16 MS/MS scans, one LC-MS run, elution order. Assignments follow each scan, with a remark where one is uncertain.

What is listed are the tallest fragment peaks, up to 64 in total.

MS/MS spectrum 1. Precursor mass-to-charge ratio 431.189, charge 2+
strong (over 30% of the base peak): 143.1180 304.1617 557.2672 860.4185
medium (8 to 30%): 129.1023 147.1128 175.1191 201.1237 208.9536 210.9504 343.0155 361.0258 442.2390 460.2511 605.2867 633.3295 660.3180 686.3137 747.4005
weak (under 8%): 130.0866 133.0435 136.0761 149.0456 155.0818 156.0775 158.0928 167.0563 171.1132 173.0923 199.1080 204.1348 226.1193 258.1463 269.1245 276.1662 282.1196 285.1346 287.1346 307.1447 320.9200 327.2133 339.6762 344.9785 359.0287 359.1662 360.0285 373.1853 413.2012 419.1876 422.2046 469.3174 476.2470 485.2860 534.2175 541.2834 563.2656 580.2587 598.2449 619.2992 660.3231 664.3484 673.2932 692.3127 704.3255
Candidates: {"SGHC[Carbamidomethyl]LC[Carbamidomethyl]K": 0.35}
Assignments:
129.1023,y1-18
130.0866,y1-17
133.0435,C(cam) immonium
147.1128,y1
282.1196,b3
307.1447,y2
359.1662,y5(2+)
580.2587,y4

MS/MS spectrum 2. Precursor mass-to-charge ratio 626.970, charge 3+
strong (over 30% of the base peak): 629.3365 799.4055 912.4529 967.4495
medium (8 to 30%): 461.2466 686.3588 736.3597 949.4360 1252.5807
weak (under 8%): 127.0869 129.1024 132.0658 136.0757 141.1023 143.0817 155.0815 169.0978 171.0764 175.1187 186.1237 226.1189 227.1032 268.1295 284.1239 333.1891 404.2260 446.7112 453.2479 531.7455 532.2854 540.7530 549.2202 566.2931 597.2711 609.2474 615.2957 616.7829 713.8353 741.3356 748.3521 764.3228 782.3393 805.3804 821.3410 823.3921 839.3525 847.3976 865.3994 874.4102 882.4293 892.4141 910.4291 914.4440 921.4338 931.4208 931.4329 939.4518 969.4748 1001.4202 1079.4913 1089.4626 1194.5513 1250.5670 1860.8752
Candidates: {"KGPP[Oxidation]GP[Oxidation]P[Oxidation]GSSGP[Oxidation]P[Oxidation]GPAGATGR": 0.70}
Assignments:
127.0869,internal GP-28
143.0817,internal P[Oxidation]G-28
155.0815,internal GP
169.0978,b2-17
171.0764,internal P[Oxidation]G
175.1187,y1
186.1237,b2
226.1189,internal GPA
227.1032,internal P[Oxidation]P[Oxidation]
268.1295,internal GPP[Oxidation]
284.1239,internal P[Oxidation]GP[Oxidation]
333.1891,y3
404.2260,y4
446.7112,b10-18(2+)
453.2479,b5
461.2466,y5
531.7455,b12-18(2+)
532.2854,y6
540.7530,b12(2+)
566.2931,b6
597.2711,b13(2+)
616.7829,b14-18(2+)
629.3365,y7
686.3588,y8
713.8353,y16(2+)
736.3597,b8
799.4055,y9
805.3804,b9-18
823.3921,b9
847.3976,y19(2+)
882.4293,a10
892.4141,b10-18
910.4291,b10
912.4529,y10
939.4518,a11
949.4360,b11-18
967.4495,b11
969.4748,y11
1250.5670,b14

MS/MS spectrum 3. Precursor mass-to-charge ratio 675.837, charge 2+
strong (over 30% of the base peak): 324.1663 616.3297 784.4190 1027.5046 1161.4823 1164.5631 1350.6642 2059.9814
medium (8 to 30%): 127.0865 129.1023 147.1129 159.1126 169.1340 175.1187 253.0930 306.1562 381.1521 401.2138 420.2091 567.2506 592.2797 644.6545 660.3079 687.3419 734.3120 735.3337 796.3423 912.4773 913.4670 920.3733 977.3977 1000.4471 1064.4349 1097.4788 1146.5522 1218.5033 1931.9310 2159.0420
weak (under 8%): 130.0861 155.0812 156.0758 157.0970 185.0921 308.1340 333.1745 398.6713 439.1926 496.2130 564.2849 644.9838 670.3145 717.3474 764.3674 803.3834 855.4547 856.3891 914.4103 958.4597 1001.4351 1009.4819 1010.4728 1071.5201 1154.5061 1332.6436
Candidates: {"SVHN[Deamidated]GAPAPVSGEK": 0.99}
Cleavages seen: 9 of 13
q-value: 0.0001
Assignments:
129.1023,y1-18
130.0861,y1-17
147.1129,y1
159.1126,a2
253.0930,internal HN[Deamidated]
306.1562,b3-18
324.1663,b3
333.1745,y3
381.1521,internal HN[Deamidated]GA
420.2091,y4
439.1926,b4
496.2130,b5
567.2506,b6
616.3297,y6
735.3337,b8
784.4190,y8
855.4547,y9
912.4773,y10
1010.4728,y11-17
1027.5046,y11
1146.5522,y12-18
1164.5631,y12
1350.6642,parent

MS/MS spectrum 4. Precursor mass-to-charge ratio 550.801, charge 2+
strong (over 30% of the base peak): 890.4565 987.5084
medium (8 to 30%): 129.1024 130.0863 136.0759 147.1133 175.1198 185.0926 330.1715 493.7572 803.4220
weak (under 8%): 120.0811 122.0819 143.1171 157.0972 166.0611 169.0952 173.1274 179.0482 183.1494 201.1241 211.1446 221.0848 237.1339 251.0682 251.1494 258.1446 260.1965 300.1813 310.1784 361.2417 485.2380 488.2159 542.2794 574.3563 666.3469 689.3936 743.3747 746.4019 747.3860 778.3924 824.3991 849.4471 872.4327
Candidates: {"IPSGGDGK[Formyl]TLK": 0.90}
Cleavages seen: 9 of 10
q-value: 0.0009
Assignments:
129.1024,y1-18
130.0863,y1-17
147.1133,y1
157.0972,internal PS-28
183.1494,a2
185.0926,internal PS
211.1446,b2
258.1446,internal K[Formyl]T
260.1965,y2
361.2417,y3
542.2794,parent-17(2+)
574.3563,y5
689.3936,y6
746.4019,y7
803.4220,y8
872.4327,y9-18
890.4565,y9
987.5084,y10

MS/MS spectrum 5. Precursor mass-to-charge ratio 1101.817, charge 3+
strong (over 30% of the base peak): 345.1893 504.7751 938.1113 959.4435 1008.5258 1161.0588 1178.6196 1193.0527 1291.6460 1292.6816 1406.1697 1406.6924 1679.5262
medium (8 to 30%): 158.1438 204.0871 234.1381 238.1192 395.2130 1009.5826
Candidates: {"GVVSDHC[Carbamidomethyl]YPFSGRERDEAGPAPPC[Carbamidomethyl]MMHSR as its M+1 isotope": 0.35}
Assignments:
1193.0527,b22(2+)

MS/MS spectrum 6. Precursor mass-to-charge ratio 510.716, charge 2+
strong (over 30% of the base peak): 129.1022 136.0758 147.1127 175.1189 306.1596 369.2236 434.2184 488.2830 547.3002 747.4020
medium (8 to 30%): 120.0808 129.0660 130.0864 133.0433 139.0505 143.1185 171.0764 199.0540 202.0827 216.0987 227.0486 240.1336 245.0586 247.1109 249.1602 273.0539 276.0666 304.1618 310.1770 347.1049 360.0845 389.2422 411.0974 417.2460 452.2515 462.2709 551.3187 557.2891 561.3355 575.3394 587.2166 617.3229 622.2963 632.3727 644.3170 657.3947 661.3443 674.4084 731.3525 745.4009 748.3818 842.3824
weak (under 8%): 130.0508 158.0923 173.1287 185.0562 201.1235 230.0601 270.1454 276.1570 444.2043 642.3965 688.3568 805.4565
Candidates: {"C[Pyro-carbamidomethyl]ESNLQMR": 0.75}
Assignments:
158.0923,y1-17
175.1189,y1
245.0586,a2
273.0539,b2
306.1596,y2
360.0845,b3
434.2184,y3
547.3002,y4
587.2166,b5
644.3170,y5-17
661.3443,y5
731.3525,y6-17
748.3818,y6

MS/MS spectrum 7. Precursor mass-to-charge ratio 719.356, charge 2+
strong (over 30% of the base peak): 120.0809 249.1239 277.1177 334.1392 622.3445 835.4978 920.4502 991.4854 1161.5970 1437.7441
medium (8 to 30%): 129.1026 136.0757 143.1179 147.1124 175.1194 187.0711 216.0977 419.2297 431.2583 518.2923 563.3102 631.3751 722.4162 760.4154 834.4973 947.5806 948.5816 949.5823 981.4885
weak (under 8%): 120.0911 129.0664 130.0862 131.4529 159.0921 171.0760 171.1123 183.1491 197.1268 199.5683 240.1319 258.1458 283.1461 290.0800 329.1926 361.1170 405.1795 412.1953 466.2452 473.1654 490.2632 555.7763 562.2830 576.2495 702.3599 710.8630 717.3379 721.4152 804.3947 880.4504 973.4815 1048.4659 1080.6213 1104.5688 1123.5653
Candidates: {"FEGIAC[Carbamidomethyl]EISK[Formyl]QK": 0.90}
Cleavages seen: 9 of 11
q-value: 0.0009
Assignments:
120.0809,F immonium
129.1026,y1-18
130.0862,y1-17
143.1179,internal GI-28
147.1124,y1
171.1123,internal GI
187.0711,internal EG
249.1239,a2
258.1458,y2-17
277.1177,b2
290.0800,internal C[Carbamidomethyl]E
334.1392,b3
361.1170,internal AC[Carbamidomethyl]E
431.2583,y3
518.2923,y4
631.3751,y5
760.4154,y6
920.4502,y7
973.4815,y8-18
991.4854,y8
1104.5688,y9
1161.5970,y10

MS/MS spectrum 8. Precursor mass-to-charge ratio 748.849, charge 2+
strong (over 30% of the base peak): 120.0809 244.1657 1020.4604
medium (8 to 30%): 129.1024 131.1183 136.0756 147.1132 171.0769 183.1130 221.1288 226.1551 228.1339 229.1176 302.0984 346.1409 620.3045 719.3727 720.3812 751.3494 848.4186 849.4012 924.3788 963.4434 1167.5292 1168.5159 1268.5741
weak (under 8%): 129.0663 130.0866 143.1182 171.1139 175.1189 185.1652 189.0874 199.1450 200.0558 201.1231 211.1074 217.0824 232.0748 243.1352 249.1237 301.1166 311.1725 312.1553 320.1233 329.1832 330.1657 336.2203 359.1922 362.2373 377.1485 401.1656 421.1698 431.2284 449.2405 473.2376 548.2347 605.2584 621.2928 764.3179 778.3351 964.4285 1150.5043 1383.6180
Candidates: {"LN[Deamidated]TFGDEVFNDPK": 0.90}
Cleavages seen: 12 of 12
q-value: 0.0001
Assignments:
120.0809,F immonium
129.1024,y1-18
130.0866,y1-17
147.1132,y1
189.0874,internal N[Deamidated]T-28
201.1231,a2
211.1074,b2-18
217.0824,internal N[Deamidated]T
221.1288,internal TF-28
226.1551,y2-18
229.1176,b2
244.1657,y2
249.1237,internal TF
302.0984,internal GDE
312.1553,b3-18
320.1233,internal FGD
330.1657,b3
359.1922,y3
377.1485,internal FND
401.1656,internal GDEV
421.1698,internal N[Deamidated]TFG
473.2376,y4
620.3045,y5
719.3727,y6
778.3351,b7
848.4186,y7
963.4434,y8
1020.4604,y9
1150.5043,y10-17
1167.5292,y10
1268.5741,y11
1383.6180,y12

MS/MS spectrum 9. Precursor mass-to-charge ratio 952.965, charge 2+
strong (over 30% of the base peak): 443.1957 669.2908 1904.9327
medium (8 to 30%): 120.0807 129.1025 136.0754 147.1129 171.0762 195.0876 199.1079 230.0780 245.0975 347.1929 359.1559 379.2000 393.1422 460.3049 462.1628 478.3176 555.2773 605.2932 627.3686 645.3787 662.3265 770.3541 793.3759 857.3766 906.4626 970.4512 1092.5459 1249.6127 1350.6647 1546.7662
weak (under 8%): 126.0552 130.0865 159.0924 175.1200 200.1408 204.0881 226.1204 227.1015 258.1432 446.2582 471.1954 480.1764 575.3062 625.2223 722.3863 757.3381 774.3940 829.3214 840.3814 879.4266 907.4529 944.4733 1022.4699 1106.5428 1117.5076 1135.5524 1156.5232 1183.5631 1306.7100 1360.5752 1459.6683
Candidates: {"KDDPVTNLN[Deamidated]NAFEVAEK": 0.95}
Cleavages seen: 11 of 16
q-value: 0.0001
Assignments:
120.0807,F immonium
129.1025,y1-18
130.0865,y1-17
147.1129,y1
226.1204,b2-18
227.1015,b2-17
258.1432,y2-18
347.1929,y3
359.1559,b3
446.2582,y4
555.2773,b5
575.3062,y5
722.3863,y6
770.3541,b7
907.4529,y8
1022.4699,y9
1135.5524,y10
1183.5631,b11
1249.6127,y11
1350.6647,y12
1459.6683,b13
1546.7662,y14
1904.9327,parent

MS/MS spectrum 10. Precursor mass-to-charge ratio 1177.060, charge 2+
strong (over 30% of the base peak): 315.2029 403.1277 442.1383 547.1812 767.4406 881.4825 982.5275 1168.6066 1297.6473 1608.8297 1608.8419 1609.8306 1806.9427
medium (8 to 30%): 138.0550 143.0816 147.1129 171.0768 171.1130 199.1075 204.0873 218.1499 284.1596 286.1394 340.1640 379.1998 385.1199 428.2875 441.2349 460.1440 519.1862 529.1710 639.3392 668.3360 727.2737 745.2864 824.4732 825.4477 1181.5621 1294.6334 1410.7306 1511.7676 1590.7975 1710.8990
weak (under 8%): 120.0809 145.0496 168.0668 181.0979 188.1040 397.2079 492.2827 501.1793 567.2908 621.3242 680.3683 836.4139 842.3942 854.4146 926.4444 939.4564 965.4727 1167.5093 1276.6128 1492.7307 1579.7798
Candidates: {"C[Pyro-carbamidomethyl]SATGSPTPTLEWTGGPGGQLPAK": 0.70}
Assignments:
147.1129,y1
171.1130,internal PT-28
181.0979,internal PT-18
199.1075,internal PT
218.1499,y2
286.1394,internal SPT
315.2029,y3
340.1640,internal PGGQ
385.1199,b4-18
397.2079,internal PTPT
403.1277,b4
428.2875,y4
441.2349,internal PTLE
442.1383,b5-18
460.1440,b5
519.1862,a6
529.1710,b6-18
547.1812,b6
639.3392,internal PTPTLE
727.2737,b8-18
745.2864,b8
767.4406,y8
824.4732,y9
881.4825,y10
982.5275,y11
1167.5093,b12-18
1168.6066,y12
1297.6473,y13
1410.7306,y14
1511.7676,y15
1590.7975,y16-18
1608.8419,y16
1806.9427,y18

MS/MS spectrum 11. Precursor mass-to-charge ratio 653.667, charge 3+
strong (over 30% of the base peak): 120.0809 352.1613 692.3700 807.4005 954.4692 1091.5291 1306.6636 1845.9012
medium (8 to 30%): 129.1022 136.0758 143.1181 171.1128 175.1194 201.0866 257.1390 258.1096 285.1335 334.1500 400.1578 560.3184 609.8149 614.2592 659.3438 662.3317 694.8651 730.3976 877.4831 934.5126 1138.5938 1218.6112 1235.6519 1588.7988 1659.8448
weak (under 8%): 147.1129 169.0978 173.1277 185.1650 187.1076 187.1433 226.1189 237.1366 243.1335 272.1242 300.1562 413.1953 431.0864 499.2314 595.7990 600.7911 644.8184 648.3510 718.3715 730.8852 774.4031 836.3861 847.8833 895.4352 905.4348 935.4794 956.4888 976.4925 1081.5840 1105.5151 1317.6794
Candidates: {"IGEAEAAVIEAMGK[Methyl]AEAER": 0.55, "IGEAEAAVIEAMGKAEAE[Methyl]R": 0.15, "IGEAEAAVIEAMGKAE[Methyl]AER": 0.15}
The fragments leave the site open.
Assignments for the first candidate:
143.1181,a2
171.1128,b2
175.1194,y1
300.1562,b3
609.8149,y11(2+)
659.3438,y12(2+)
694.8651,y13(2+)
774.4031,y7
905.4348,y8
976.4925,y9
1105.5151,y10
1218.6112,y11
1317.6794,y12
1588.7988,y15
1659.8448,y16
1845.9012,y18

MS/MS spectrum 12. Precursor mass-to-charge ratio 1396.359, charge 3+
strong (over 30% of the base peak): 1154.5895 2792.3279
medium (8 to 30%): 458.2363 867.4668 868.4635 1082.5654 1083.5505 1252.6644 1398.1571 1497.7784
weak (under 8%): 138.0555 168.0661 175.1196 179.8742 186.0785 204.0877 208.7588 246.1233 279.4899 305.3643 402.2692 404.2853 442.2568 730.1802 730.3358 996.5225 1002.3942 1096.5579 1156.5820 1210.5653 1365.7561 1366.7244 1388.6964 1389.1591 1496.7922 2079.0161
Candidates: {"YTLSYTAGPQGSPLSDPDVQITGNNIMLVASQ[Deamidated]PALQGPER": 0.30, "YTLSYTAGPQGSPLSDPDVQITGNNIMLVASQPALQ[Deamidated]GPER": 0.25}
The fragments leave the site open.
Assignments for the first candidate:
175.1196,y1
458.2363,y4
867.4668,y8
996.5225,y9
1083.5505,y10
1154.5895,y11
1366.7244,y13
1497.7784,y14

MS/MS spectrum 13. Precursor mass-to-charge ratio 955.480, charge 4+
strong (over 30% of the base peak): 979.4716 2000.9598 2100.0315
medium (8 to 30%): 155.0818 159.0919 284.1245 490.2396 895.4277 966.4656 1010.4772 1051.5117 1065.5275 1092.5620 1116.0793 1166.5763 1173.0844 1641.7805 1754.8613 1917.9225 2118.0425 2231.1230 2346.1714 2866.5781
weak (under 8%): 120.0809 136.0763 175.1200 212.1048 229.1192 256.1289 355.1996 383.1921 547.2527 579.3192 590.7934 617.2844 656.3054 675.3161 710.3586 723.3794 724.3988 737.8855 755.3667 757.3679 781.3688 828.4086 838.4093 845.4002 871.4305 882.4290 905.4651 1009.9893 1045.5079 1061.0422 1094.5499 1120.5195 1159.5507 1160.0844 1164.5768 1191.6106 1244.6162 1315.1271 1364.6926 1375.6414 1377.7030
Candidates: {"LGTIRPSSSVMN[Deamidated]MHEIYTVLNPGEVLPTAFEASEK": 0.80}
Assignments:
120.0809,F immonium
136.0763,Y immonium
155.0818,internal PG
212.1048,internal NP
229.1192,internal EV
284.1245,internal PGE
383.1921,internal PGEV
490.2396,y9(2+)
737.8855,y14(2+)
781.3688,y7
882.4290,y8
979.4716,y9
1009.9893,b18(2+)
1092.5620,y10
1116.0793,b20(2+)
1164.5768,b21-17(2+)
1173.0844,b21(2+)
1191.6106,y11
1244.6162,b12
1377.7030,y13
1641.7805,b15
1754.8613,b16
1917.9225,b17
2000.9598,b18-18
2100.0315,b19-18
2118.0425,b19
2231.1230,b20

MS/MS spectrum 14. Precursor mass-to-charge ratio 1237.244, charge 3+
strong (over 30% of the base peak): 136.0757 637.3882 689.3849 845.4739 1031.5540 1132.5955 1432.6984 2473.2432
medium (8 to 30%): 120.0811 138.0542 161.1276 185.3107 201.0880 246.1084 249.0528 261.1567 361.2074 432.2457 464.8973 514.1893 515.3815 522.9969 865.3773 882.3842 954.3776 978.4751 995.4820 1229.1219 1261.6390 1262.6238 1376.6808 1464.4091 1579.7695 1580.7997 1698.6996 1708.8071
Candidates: {"SGTIFDNFLITNDEAYAEEFGNETWGVTK[Acetyl]AAEK": 0.35}
Assignments:
120.0811,F immonium
136.0757,Y immonium
201.0880,internal EA
246.1084,b3
261.1567,internal IF
689.3849,y6
845.4739,y8
865.3773,b8-17
882.3842,b8
995.4820,b9
1031.5540,y9
1132.5955,y10
1261.6390,y11
1432.6984,y13
1579.7695,y14
1708.8071,y15

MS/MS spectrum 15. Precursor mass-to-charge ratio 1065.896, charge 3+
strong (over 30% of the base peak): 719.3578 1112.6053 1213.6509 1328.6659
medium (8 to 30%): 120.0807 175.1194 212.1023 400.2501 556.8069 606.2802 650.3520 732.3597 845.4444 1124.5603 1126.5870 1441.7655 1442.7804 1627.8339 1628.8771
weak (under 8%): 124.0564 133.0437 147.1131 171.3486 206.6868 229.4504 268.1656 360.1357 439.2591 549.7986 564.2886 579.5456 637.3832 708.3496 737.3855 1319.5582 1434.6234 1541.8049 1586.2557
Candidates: {"FVC[Carbamidomethyl]AQLPNPVLESISVIDTPGILSGEK[Formyl]QR": 0.40}
Assignments:
120.0807,F immonium
133.0437,C(cam) immonium
175.1194,y1
212.1023,internal PN
268.1656,internal PGI
360.1357,internal C[Carbamidomethyl]AQ
556.8069,y10(2+)
606.2802,b5
650.3520,internal PNPVLE
719.3578,b6
732.3597,y6
845.4444,y7
1112.6053,y10
1126.5870,b10
1213.6509,y11
1328.6659,y12
1441.7655,y13
1627.8339,y15

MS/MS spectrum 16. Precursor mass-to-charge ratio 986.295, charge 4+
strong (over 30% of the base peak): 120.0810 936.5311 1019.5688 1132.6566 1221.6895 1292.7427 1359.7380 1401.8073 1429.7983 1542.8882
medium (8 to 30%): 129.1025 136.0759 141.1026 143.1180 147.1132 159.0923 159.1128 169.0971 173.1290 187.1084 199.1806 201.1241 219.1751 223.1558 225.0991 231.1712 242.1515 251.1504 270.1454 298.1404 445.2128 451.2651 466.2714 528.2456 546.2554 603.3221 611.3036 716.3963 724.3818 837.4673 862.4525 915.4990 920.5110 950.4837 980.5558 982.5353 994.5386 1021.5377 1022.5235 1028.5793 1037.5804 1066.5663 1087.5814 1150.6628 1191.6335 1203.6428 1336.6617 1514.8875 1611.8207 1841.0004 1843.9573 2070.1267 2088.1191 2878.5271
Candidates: {"LLSHC[Carbamidomethyl]LLVTLAAHLPAEFTPAVHASLDKFLASVSTVL": 0.90}
Cleavages seen: 15 of 36
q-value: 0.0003
Assignments:
120.0810,F immonium
141.1026,internal PA-28
159.1128,internal SV-28
169.0971,internal PA
173.1290,internal LS-28
187.1084,internal SV
199.1806,a2
201.1241,internal LS
223.1558,internal HL-28
225.0991,internal SH
231.1712,y2
251.1504,internal HL
270.1454,internal TPA
298.1404,internal PAE
451.2651,b4
546.2554,internal PAEFT
611.3036,b5
724.3818,b6
837.4673,b7
920.5110,b17(2+)
936.5311,b8
1019.5688,b9-18
1037.5804,b9
1132.6566,b10-18
1150.6628,b10
1191.6335,y23-18(2+)
1221.6895,b11
1292.7427,b12
1401.8073,a13
1429.7983,b13
1514.8875,a14
1542.8882,b14
2070.1267,b19-18
2088.1191,b19
2878.5271,b27

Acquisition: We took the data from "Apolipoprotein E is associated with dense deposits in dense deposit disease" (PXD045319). The sample was sourced from Homo sapiens. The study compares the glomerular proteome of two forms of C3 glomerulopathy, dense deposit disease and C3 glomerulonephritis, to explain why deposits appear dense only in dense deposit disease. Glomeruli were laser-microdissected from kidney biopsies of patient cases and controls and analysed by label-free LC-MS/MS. FFPE kidney sections; glomeruli laser-microdissected, heat-extracted in Tris/zwittergent, reduced (TCEP), alkylated, trypsin/LysC digested; nanoLC C18 80-min gradient, DDA on Orbitrap Exploris 480 or Q Exactive HF. Sample details: material: laser-microdissected glomeruli (FFPE kidney biopsy). Digestion of the proteins employed trypsin.